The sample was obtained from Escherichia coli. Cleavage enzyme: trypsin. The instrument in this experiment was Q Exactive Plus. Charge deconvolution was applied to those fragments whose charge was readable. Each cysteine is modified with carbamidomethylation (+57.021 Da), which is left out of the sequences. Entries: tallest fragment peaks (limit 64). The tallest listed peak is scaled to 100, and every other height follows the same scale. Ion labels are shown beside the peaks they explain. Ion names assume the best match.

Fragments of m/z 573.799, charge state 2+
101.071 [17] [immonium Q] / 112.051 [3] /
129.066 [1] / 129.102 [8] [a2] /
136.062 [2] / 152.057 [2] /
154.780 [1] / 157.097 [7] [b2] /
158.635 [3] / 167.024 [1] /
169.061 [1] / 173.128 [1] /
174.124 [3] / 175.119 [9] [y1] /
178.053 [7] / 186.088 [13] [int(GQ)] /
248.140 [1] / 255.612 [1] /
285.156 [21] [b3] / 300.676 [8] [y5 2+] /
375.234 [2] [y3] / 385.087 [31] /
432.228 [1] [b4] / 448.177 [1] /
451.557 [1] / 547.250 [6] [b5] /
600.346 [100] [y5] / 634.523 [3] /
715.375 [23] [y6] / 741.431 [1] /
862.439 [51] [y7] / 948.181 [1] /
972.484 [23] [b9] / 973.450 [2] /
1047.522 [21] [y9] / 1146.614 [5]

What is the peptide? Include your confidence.
VGQFDPQTVR (0.99)

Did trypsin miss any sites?
None.

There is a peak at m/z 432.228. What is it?
m/z 432.228 is assigned as b4, that is, the first 4 residues (VGQF), charge 1+.

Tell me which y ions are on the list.
y1, y3, y5, y6, y7 and y9.